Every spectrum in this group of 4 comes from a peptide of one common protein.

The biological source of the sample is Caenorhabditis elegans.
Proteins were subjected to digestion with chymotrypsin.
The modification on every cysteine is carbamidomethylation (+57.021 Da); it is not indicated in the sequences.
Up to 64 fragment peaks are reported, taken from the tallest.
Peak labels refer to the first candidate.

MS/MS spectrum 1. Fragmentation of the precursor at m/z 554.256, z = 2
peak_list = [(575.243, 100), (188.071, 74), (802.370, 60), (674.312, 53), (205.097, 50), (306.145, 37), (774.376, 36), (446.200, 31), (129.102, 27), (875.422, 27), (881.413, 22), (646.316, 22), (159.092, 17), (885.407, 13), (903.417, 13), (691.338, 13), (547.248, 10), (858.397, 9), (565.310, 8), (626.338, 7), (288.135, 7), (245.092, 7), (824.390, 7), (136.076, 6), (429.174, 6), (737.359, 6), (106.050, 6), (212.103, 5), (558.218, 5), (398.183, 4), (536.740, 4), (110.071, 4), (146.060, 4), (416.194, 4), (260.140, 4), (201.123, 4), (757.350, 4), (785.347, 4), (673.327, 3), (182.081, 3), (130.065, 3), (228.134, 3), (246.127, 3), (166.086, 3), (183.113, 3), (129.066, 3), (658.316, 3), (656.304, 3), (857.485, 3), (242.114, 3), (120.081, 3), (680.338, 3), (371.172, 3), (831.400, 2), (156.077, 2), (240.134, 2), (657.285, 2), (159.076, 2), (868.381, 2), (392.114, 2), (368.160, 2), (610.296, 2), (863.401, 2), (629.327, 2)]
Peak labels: 205.10 is y1 +W, 306.15 is y2 +T, 446.20 is b4, 575.24 is b5 +E, 674.31 is b6 +V, 802.37 is b7 +Q, 903.42 is b8 +T, 288.14 is y2-H2O, 416.19 is y3-H2O, 429.17 is b4-NH3, 558.22 is b5-NH3, 656.30 is b6-H2O, 657.29 is b6-NH3, 785.35 is b7-NH3, 885.41 is b8-H2O, 547.25 is a5, 646.32 is a6, 774.38 is a7, 875.42 is a8, 228.13 is VQ internal, 159.09 is imm(W)
Peptide: RSSDEVQTW
Confidence: confident, 99%

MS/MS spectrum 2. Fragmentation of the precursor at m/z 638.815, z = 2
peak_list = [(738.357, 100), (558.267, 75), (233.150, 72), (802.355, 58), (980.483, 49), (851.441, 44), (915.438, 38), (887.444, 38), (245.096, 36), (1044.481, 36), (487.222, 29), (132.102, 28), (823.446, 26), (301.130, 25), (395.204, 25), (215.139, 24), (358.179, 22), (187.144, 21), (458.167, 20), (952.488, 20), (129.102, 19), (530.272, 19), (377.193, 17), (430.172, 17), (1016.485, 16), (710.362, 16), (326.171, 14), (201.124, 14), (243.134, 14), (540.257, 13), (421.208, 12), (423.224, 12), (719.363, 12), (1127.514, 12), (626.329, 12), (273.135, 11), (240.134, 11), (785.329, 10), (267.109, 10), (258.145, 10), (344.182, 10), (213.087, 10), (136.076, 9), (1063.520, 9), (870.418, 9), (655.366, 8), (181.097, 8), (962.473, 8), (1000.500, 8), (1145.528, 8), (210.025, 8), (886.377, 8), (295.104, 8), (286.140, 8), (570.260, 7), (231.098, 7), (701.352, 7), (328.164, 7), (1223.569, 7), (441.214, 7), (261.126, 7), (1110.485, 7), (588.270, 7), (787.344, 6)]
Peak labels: 132.10 is y1 +L, 233.15 is y2 +T, 719.36 is y6, 258.15 is b2 +KE, 395.20 is b3 +H, 558.27 is b4 +Y, 328.16 is b5^2 +P, 802.36 is b6 +M[Oxidation], 915.44 is b7 +L, 1044.48 is b8 +E, 1145.53 is b9 +T, 215.14 is y2-H2O, 344.18 is y3-H2O, 655.37 is y6-CH4SO, 701.35 is y6-H2O, 240.13 is b2-H2O, 377.19 is b3-H2O, 540.26 is b4-H2O, 738.36 is b6-CH4SO, 785.33 is b6-NH3, 851.44 is b7-CH4SO, 980.48 is b8-CH4SO, 1127.51 is b9-H2O, 530.27 is a4, 887.44 is a7, 1016.49 is a8, 358.18 is PM[Oxidation]L internal, 430.17 is EHY internal, 487.22 is PM[Oxidation]LE internal, 588.27 is PM[Oxidation]LET internal, 136.08 is imm(Y)
Peptide: KEHYPM[Oxidation]LETL
Confidence: confident, 99%

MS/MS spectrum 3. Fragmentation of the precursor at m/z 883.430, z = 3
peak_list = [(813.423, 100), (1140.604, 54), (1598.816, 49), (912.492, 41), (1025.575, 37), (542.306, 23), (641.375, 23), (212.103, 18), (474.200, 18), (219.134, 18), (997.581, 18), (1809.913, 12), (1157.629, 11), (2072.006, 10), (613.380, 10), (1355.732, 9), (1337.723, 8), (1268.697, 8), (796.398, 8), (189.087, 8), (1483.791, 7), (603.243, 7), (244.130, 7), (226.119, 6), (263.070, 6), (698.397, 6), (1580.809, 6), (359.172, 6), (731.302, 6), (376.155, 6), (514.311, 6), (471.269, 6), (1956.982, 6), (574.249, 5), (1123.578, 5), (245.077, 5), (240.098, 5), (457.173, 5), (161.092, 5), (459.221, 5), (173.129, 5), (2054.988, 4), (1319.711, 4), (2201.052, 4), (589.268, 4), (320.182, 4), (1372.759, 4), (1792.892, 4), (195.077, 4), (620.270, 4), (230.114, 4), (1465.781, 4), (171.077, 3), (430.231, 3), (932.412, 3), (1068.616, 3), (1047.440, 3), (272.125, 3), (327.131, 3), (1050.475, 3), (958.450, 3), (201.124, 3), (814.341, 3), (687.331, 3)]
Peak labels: 219.13 is y2 +SL, 320.18 is y3 +T, 1050.48 is y9, 471.27 is b4, 542.31 is b5 +A, 641.38 is b6 +V, 698.40 is b7 +G, 813.42 is b8 +D, 912.49 is b9 +V, 1025.58 is b10 +I, 1140.60 is b11 +D, 1268.70 is b12 +K, 1355.73 is b13 +S, 1483.79 is b14 +Q, 1598.82 is b15 +D, 1809.91 is b17 +PN, 1956.98 is b18 +F, 2072.01 is b19 +D, 2201.05 is b20 +E, 201.12 is y2-H2O, 430.23 is y4-H2O, 796.40 is b8-NH3, 1123.58 is b11-NH3, 1337.72 is b13-H2O, 1465.78 is b14-H2O, 1580.81 is b15-H2O, 1792.89 is b17-NH3, 2054.99 is b19-NH3, 514.31 is a5, 613.38 is a6, 997.58 is a10, 161.09 is TS-CO internal, 171.08 is TS-H2O internal, 189.09 is TS internal, 212.10 is PN internal, 230.11 is QT internal, 244.13 is DK internal, 245.08 is DE internal, 272.13 is VGD internal, 327.13 is DPN internal, 359.17 is PNF internal, 459.22 is DKSQ internal, 474.20 is DPNF internal, 603.24 is PNFDE internal, 731.30 is PNFDEQ internal
Peptide: RVTNAVGDVIDKSQDPNFDEQTSL
Confidence: confident, 99%

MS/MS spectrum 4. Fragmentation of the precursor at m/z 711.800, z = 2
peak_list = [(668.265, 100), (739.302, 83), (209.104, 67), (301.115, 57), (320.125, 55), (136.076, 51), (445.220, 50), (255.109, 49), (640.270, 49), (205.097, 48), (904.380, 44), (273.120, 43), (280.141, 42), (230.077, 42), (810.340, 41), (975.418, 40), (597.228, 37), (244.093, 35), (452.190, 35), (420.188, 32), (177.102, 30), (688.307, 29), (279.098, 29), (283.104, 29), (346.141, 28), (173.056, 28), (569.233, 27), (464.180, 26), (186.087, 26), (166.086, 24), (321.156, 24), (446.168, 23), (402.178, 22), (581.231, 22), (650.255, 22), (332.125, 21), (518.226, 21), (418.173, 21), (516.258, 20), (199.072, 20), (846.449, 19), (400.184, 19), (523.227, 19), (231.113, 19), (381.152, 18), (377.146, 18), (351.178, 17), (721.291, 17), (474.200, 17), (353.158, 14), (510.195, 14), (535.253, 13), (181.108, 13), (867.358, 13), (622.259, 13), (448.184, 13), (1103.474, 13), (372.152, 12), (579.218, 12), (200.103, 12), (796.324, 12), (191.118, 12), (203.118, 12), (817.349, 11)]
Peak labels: 166.09 is y1 +F, 445.22 is y4 +HAA, 516.26 is y5 +A, 688.31 is y7 +GD, 817.35 is y8 +E, 904.38 is y9 +S, 975.42 is y10 +A, 1103.47 is y12 +GA, 205.10 is b2 +FG, 320.13 is b3 +D, 377.15 is b4 +G, 448.18 is b5 +A, 177.10 is a2, 420.19 is a5, 200.10 is GAA internal, 230.08 is GDG internal, 244.09 is DGA internal, 280.14 is AHA internal, 301.12 is GDGA internal, 351.18 is AHAA internal, 381.15 is GDAH internal
Peptide: FGDGAASEGDAHAAF
Confidence: confident, 99%

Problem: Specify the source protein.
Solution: 2-oxoisovalerate dehydrogenase subunit alpha, mitochondrial (bckd-1A, O45924).

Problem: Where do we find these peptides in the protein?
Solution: RVTNAVGDVIDKSQDPNFDEQTSL (63-86), FGDGAASEGDAHAAF (220-234), RSSDEVQTW (329-337), KEHYPMLETL (418-427).

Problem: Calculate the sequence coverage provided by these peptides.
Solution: In residues: 58 of 431, or 13%.